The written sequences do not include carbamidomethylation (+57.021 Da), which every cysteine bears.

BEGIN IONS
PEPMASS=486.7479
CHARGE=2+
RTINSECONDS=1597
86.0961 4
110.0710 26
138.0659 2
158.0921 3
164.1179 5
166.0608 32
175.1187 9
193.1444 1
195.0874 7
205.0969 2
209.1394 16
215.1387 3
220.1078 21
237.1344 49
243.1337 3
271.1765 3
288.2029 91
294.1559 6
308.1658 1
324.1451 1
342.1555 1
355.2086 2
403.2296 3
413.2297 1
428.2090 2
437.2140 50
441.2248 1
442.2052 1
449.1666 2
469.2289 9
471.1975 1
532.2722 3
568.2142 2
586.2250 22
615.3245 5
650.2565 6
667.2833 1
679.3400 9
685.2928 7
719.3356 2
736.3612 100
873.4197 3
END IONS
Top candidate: VHGFEDLR
P(correct): 99%
Next best: none
Modifications: none; Formula: C43H65N13O13; Explained intensity: 78%; Bond coverage: 7 of 7; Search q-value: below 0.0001
Fragment ions:
  736.36 y6
  288.20 y2
  437.21 y7(2+)
  237.13 b2
  110.07 imm(H)
  209.14 a2
  679.34 y5
  175.12 y1
  685.29 b6
  195.09 internal-HG
  294.16 b3
  86.10 imm(L/I)
  271.18 y2-NH3
  873.42 y7
  532.27 y4
  403.23 y3
  158.09 y1-NH3
  428.21 y7-H2O(2+)
  449.17 internal-GFED
  719.34 y6-NH3
  205.10 internal-GF
  471.20 internal-HGFE
  441.22 b4
  342.16 internal-HGF
  413.23 a4
  667.28 b6-H2O

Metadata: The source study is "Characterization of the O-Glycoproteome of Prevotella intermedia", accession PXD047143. The specimen is from Prevotella intermedia ATCC 25611 = DSM 20706. Sample details: strain: ATCC 25611. For digestion, trypsin was used. Recorded on Orbitrap Fusion Lumos.